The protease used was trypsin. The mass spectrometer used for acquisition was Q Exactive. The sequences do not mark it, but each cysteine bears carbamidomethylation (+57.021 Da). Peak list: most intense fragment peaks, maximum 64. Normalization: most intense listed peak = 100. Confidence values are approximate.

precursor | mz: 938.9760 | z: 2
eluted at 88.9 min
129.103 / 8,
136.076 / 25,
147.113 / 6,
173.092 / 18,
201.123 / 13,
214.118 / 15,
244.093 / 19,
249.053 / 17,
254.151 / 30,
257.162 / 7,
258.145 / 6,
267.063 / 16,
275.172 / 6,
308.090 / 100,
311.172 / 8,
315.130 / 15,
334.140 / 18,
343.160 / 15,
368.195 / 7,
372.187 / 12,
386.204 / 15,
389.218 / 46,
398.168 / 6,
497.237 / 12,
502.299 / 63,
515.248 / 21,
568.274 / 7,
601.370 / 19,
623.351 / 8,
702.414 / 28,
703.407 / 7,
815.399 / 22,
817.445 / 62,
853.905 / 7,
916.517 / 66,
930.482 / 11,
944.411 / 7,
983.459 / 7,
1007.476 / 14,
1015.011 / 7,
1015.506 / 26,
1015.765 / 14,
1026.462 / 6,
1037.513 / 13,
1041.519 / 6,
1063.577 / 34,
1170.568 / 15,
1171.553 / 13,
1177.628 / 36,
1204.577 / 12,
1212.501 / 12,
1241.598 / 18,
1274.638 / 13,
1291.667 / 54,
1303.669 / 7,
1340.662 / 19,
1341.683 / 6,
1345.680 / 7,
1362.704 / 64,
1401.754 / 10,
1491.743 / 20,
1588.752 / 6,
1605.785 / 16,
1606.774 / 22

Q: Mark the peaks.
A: 147.113 (y_1 +K), 275.172 (y_2 +Q), 389.218 (y_3 +N), 502.299 (y_4 +L), 601.370 (y_5 +V), 702.414 (y_6 +T), 817.445 (y_7 +D), 916.517 (y_8 +V), 1063.577 (y_9 +F), 1177.628 (y_10 +N), 1291.667 (y_11 +N), 1362.704 (y_12 +A), 1491.743 (y_13 +E), 1605.785 (y_14 +N), 173.092 (b_2 +AT), 386.204 (b_4 +VN), 515.248 (b_5 +E), 129.103 (y_1-H2O), 257.162 (y_2-H2O), 258.145 (y_2-NH3), 372.187 (y_3-NH3), 1274.638 (y_11-NH3), 1345.680 (y_12-NH3), 1588.752 (y_14-NH3), 254.151 (b_3-H2O), 368.195 (b_4-H2O), 497.237 (b_5-H2O), 568.274 (b_6-H2O), 944.411 (b_9-NH3), 201.123 (int TV), 214.118 (int VN), 244.093 (int NE), 315.130 (int NEA), 343.160 (int VNE)

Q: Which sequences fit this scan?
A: ATVNEANNFVDTVLNQK
Confidence: 0.99

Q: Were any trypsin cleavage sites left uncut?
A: No, none.

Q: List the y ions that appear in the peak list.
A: y1, y2, y3, y4, y5, y6, y7, y8, y9, y10, y11, y12, y13 and y14.

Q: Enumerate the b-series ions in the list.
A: b2, b4 and b5.

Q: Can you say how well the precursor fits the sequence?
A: A theoretical m/z of 938.9736 puts the error at +2.6 ppm.